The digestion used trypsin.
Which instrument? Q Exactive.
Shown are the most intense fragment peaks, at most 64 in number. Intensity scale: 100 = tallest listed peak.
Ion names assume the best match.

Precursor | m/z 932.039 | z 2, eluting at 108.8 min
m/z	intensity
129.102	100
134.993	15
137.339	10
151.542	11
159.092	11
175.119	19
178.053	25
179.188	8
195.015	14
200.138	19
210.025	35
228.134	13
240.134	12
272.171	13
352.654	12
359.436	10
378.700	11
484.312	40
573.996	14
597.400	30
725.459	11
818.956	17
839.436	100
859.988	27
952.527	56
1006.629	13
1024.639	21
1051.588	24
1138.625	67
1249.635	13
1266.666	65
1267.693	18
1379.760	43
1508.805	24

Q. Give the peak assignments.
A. 175.12 (y1), 200.14 (int(QV-28)), 228.13 (int(QV)), 272.17 (y2), 484.31 (b4), 597.40 (b5), 725.46 (b6), 818.96 (y14^2), 839.44 (y7), 952.53 (y8), 1006.63 (b9-18), 1024.64 (b9), 1051.59 (y9), 1138.63 (y10), 1266.67 (y11), 1379.76 (y12), 1508.81 (y13)

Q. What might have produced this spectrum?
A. LLKEIQSVLPENQVPR (confident)

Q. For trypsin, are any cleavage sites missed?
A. 1 missed, following K3.

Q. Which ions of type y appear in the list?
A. y1, y2, y7, y8, y9, y10, y11, y12, y13 and y14.

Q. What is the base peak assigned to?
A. m/z 839.436 is due to y7, that is, the last 7 residues (PENQVPR), charge 1+.